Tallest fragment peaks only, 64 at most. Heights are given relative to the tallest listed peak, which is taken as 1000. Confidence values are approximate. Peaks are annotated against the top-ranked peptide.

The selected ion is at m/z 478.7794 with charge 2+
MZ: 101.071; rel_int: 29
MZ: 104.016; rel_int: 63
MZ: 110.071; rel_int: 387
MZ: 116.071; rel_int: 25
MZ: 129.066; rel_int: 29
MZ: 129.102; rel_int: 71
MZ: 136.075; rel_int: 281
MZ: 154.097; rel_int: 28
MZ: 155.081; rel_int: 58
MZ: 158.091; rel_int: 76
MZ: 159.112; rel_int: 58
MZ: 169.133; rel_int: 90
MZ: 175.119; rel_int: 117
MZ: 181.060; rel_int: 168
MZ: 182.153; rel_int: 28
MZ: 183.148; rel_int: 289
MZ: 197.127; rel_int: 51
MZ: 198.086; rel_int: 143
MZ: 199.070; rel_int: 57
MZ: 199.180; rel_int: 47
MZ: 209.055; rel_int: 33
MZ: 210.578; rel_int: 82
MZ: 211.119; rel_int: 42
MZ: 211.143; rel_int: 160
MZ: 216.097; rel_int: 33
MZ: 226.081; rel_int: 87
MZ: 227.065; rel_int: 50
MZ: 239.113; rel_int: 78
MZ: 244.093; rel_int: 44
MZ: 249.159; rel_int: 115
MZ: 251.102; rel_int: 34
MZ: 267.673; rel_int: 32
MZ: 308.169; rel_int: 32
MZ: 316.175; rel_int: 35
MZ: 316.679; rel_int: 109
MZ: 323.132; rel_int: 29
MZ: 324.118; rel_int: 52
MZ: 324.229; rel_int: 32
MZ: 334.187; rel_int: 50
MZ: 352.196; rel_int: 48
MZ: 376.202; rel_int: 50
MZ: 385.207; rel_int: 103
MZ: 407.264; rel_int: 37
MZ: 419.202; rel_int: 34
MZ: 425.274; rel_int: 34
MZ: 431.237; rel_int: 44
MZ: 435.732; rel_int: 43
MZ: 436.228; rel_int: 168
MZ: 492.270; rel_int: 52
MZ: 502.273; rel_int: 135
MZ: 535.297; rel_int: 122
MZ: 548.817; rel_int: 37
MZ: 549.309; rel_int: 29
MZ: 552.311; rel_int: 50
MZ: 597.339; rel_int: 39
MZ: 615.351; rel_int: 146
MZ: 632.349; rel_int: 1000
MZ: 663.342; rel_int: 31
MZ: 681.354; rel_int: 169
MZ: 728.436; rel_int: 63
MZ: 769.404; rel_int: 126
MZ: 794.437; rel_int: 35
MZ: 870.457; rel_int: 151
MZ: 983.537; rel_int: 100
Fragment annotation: imm(Q) = 101.07; y1-NH3 = 158.09; y1 = 175.12; y3 = 431.24; y4 = 502.27; y5 = 615.35; y6 = 728.44
Sequence: LDLLAQQR
Certainty: 90%
Other possibilities: none close
Formula: C41H73N13O13
Precursor error: -0.9 ppm
Bond coverage: 5 of 7
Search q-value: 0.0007
Order taken from the database: L1-D2
Likely also present: QDPILTHPVFNR [z=3] - b2 = 244.09; y3 = 436.23; y4 = 535.30; y5 = 632.35; y7 = 870.46; y8 = 983.54

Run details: Proteins were digested with trypsin. Acquired on Q Exactive HF.